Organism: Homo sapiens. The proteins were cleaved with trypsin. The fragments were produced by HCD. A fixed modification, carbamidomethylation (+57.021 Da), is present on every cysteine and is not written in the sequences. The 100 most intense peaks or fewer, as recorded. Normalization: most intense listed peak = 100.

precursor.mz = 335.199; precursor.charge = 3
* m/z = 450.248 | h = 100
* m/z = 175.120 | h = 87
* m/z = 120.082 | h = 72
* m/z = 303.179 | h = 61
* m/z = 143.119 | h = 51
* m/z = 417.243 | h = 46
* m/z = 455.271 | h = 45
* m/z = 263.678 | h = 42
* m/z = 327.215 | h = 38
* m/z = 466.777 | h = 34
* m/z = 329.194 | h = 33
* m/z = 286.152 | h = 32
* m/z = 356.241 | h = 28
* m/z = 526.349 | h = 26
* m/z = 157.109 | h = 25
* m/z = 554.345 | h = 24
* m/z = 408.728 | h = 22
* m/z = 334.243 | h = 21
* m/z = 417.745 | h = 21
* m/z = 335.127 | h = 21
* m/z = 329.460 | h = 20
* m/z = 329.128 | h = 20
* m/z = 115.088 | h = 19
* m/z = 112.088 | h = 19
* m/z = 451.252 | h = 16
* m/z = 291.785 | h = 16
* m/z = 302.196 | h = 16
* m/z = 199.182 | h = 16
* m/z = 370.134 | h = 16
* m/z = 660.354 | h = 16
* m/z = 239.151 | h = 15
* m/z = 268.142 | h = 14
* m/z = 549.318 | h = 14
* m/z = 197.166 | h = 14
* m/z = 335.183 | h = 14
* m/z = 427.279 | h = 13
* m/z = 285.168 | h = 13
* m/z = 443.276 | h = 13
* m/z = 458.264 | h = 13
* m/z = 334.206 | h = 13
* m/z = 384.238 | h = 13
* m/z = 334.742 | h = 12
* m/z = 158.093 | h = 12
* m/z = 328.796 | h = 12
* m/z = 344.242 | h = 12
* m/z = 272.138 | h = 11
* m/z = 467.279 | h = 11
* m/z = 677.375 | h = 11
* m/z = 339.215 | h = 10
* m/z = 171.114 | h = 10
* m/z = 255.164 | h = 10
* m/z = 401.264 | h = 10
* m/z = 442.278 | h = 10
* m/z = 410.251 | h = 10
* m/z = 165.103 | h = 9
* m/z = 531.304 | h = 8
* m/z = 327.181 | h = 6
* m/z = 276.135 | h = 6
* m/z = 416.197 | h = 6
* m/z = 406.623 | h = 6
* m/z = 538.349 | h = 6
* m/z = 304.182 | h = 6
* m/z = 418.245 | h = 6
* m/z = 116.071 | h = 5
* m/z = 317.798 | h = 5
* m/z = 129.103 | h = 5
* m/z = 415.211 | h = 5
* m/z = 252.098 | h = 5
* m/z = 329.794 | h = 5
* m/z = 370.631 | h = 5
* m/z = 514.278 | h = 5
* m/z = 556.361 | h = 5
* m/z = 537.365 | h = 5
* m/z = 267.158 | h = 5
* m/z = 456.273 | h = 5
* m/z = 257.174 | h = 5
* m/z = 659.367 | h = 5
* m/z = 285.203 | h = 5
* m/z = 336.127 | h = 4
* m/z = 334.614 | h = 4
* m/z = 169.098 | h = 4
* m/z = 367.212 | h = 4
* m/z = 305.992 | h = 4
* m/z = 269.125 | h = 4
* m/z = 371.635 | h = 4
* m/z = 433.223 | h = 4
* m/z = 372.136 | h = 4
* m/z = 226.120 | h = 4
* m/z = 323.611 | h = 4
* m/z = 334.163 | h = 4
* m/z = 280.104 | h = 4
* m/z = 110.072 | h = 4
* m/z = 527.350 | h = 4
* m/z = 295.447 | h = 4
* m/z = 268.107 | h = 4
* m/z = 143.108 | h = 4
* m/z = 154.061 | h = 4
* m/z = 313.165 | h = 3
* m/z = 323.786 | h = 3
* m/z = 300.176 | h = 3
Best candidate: AVRQVFQR (prob. 99%)
PTMs: none
Theoretical neutral mass: 1002.5723 Da
Share of listed intensity explained: 61%
Bond coverage: 7 of 7
Observed mass: 1002.575 Da
Peak assignments: imm. R-NH3 112.09, imm. F 120.08, a2 143.12, y1-H2O 157.11, y1-NH3 158.09, b2 171.11, y1 175.12, int FQ 276.14, y2-H2O 285.17, y2-NH3 286.15, y2 303.18, y2 iso1 304.18, b3 327.22, prec-H2O^3 329.19, int VRQ 384.24, y6-NH3^2 408.73, y6^2 417.24, y6^2 iso1 417.75, y6^2 iso2 418.25, a4 427.28, y3-NH3 433.22, y3 450.25, y3 iso1 451.25, b4 455.27, b4 iso1 456.27, y7-NH3^2 458.26, y7^2 466.78, y7^2 iso1 467.28, a5 526.35, a5 iso1 527.35, y4-H2O 531.30, y4 549.32, b5 554.35, y5-NH3 660.35, y5 677.38